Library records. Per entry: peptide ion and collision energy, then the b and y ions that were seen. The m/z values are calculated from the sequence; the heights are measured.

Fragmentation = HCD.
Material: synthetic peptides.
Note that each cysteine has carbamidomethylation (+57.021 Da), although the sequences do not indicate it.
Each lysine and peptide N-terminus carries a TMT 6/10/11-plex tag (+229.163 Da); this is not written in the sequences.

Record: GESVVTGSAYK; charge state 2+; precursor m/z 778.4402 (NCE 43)
287.19;34 [b1]
376.28;21 [y1]
416.23;79 [b2]
503.27;100 [b3]
539.34;11 [y2]
602.33;45 [b4]
610.38;4 [y3]
697.41;2 [y4]
701.40;17 [b5]
754.43;4 [y5]
802.45;5 [b6]
855.48;3 [y6]
859.47;6 [b7]
946.50;3 [b8]

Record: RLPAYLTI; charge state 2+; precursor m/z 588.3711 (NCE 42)
132.10;20 [y1]
233.15;50 [y2]
334.23;47 [b4²⁺]
386.27;33 [b1]
415.76;100 [b5²⁺]
472.30;28 [b6²⁺]
499.36;6 [b2]
522.82;6 [b7²⁺]
596.41;3 [b3]
667.45;31 [b4]
830.51;62 [b5]
943.59;10 [b6]

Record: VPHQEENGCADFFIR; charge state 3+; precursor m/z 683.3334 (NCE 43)
175.12;22 [y1]
282.18;15 [b3²⁺]
288.20;5 [y2]
329.24;100 [b1]
346.21;20 [b4²⁺]
410.73;8 [b5²⁺]
426.29;22 [b2]
435.27;5 [y3]
475.25;3 [b6²⁺]
532.27;1 [b7²⁺]
560.78;2 [b8²⁺]
563.35;36 [b3]
582.34;31 [y4]
691.41;2 [b4]
697.37;5 [y5]
768.40;6 [y6]
928.43;2 [y7]
985.46;5 [y8]
1099.50;4 [y9]
1228.54;2 [y10]
1357.58;2 [y11]

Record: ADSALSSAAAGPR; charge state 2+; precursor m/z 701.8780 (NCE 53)
175.12;42 [y1]
272.17;20 [y2]
301.21;35 [b1]
329.19;14 [y3]
400.23;9 [y4]
415.23;4 [y9²⁺]
416.23;92 [b2]
471.27;5 [y5]
503.27;68 [b3]
542.30;4 [y6]
574.30;100 [b4]
629.34;3 [y7]
687.39;25 [b5]
716.37;3 [y8]
774.42;10 [b6]
861.45;6 [b7]
900.49;1 [y10]
932.49;2 [b8]
987.52;3 [y11]

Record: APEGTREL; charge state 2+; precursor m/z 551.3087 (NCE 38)
132.10;7 [y1]
261.14;2 [y2]
301.21;100 [b1]
398.26;3 [b2]
401.21;6 [y7²⁺]
417.25;3 [y3]
421.24;41 [b6²⁺]
485.76;15 [b7²⁺]
518.29;3 [y4]
527.30;45 [b3]
575.31;46 [y5]
584.32;26 [b4]
685.37;17 [b5]
704.36;6 [y6]
801.41;90 [y7]

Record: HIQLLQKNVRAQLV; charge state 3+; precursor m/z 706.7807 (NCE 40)
118.09;6 [y1]
184.12;5 [b1²⁺]
231.17;25 [y2]
304.69;37 [b3²⁺]
361.23;29 [b4²⁺]
367.23;100 [b1]
480.31;44 [b2]
586.37;13 [y5]
608.37;50 [b3]
642.90;7 [y9²⁺]
660.43;13 [b7²⁺]
685.44;12 [y6]
699.44;10 [y10²⁺]
717.45;19 [b8²⁺]
721.46;31 [b4]
755.99;8 [y11²⁺]
799.48;14 [y7]
820.01;14 [y12²⁺]
834.54;13 [b5]
876.56;29 [y13²⁺]
962.60;7 [b6]
1156.74;11 [y8]
1284.79;9 [y9]
1397.88;13 [y10]
1510.96;7 [y11]
1639.02;9 [y12]

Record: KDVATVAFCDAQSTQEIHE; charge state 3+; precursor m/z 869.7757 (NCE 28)
285.12;70 [y2]
294.22;2 [b1²⁺]
351.73;25 [b2²⁺]
398.20;15 [y3]
401.27;5 [b3²⁺]
436.78;12 [b4²⁺]
487.31;38 [b5²⁺]
527.25;8 [y4]
536.84;55 [b6²⁺]
572.36;100 [b7²⁺]
587.43;5 [b1]
645.89;35 [b8²⁺]
655.30;5 [y5]
725.91;20 [b9²⁺]
732.81;2 [y12²⁺]
783.42;60 [b10²⁺]
801.52;2 [b3]
818.94;27 [b11²⁺]
843.38;20 [y7]
872.56;5 [b4]
882.97;40 [b12²⁺]
926.49;15 [b13²⁺]
971.44;5 [y8]
973.61;5 [b5]
977.01;8 [b14²⁺]
1041.04;10 [b15²⁺]
1042.48;12 [y9]
1072.68;10 [b6]
1105.56;35 [b16²⁺]
1143.71;12 [b7]
1157.51;8 [y10]
1162.10;20 [b17²⁺]
1317.54;15 [y11]
1464.61;12 [y12]
1535.64;8 [y13]

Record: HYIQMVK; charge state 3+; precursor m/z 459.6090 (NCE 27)
238.18;7 [y2²⁺]
265.65;13 [b2²⁺]
303.70;3 [y3²⁺]
322.19;15 [b3²⁺]
367.23;33 [b1]
367.73;4 [y4²⁺]
376.28;86 [y1]
386.22;100 [b4²⁺]
451.74;12 [b5²⁺]
475.34;64 [y2]
530.29;53 [b2]
606.38;56 [y3]
643.38;46 [b3]
734.44;19 [y4]
771.44;15 [b4]
902.48;3 [b5]

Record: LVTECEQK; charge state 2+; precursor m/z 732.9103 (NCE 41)
343.25;100 [b1]
376.28;51 [y1]
442.32;53 [b2]
504.33;27 [y2]
543.37;23 [b3]
633.38;10 [y3]
672.41;32 [b4]
793.41;25 [y4]
922.45;11 [y5]
961.49;22 [b6]
1023.50;39 [y6]
1122.57;26 [y7]

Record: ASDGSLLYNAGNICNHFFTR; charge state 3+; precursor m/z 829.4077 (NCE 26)
175.12;24 [y1]
276.17;11 [y2]
301.21;6 [b1]
423.24;29 [y3]
491.22;11 [y7²⁺]
503.27;14 [b3]
547.76;13 [y8²⁺]
570.30;25 [y4]
604.79;6 [y9²⁺]
633.30;21 [y10²⁺]
647.32;25 [b5]
668.81;21 [y11²⁺]
707.36;17 [y5]
725.84;14 [y12²⁺]
760.40;84 [b6]
807.37;22 [y13²⁺]
873.49;100 [b7]
958.96;11 [b16²⁺]
981.44;44 [y7]
992.48;10 [y17²⁺]
1032.49;13 [b17²⁺]
1036.55;30 [b8]
1094.52;19 [y8]
1208.56;14 [y9]
1265.58;36 [y10]
1336.62;11 [y11]
1450.66;17 [y12]

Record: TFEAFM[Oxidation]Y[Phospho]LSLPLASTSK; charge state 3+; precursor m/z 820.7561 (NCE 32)
376.28;40 [y1]
463.31;45 [y2]
466.78;62 [y7²⁺]
564.36;22 [y3]
607.33;11 [b3]
651.39;68 [y4]
678.37;24 [b4]
722.42;59 [y5]
825.43;45 [b5]
835.51;17 [y6]
932.56;100 [y7]
972.47;30 [b6]
1215.50;11 [b7]
1328.58;7 [b8]
1415.62;7 [b9]
1528.70;12 [b10]

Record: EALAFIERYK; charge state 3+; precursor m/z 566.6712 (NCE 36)
270.17;3 [y2²⁺]
348.22;58 [y3²⁺]
359.21;30 [b1]
376.28;48 [y1]
412.75;6 [y4²⁺]
430.25;25 [b2]
469.29;5 [y5²⁺]
539.34;72 [y2]
542.82;6 [y6²⁺]
543.33;41 [b3]
578.34;11 [y7²⁺]
580.34;31 [b8²⁺]
614.37;100 [b4]
634.88;15 [y8²⁺]
661.87;6 [b9²⁺]
670.40;50 [y9²⁺]
695.44;4 [y3]
761.44;86 [b5]
824.48;4 [y4]
874.52;19 [b6]
937.57;4 [y5]
1003.57;15 [b7]
1084.64;6 [y6]
1155.67;7 [y7]
1339.79;1 [y9]

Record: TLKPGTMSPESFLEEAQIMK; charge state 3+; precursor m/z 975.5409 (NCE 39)
331.22;20 [b1]
376.28;76 [y1]
401.28;30 [b3²⁺]
444.30;18 [b2]
478.32;6 [b5²⁺]
507.32;100 [y2]
528.84;32 [b6²⁺]
594.36;37 [b7²⁺]
620.40;53 [y3]
637.88;77 [b8²⁺]
686.41;6 [b9²⁺]
748.46;36 [y4]
750.93;67 [b10²⁺]
794.44;70 [b11²⁺]
801.56;56 [b3]
819.50;48 [y5]
867.98;28 [b12²⁺]
924.52;22 [b13²⁺]
948.54;31 [y6]
955.63;3 [b5]
989.04;21 [b14²⁺]
1053.56;14 [b15²⁺]
1056.68;7 [b6]
1077.58;30 [y7]
1089.08;6 [b16²⁺]
1153.11;2 [b17²⁺]
1187.72;8 [b7]
1190.67;14 [y8]
1274.75;15 [b8]
1337.73;5 [y9]
1424.77;6 [y10]
1650.86;4 [y12]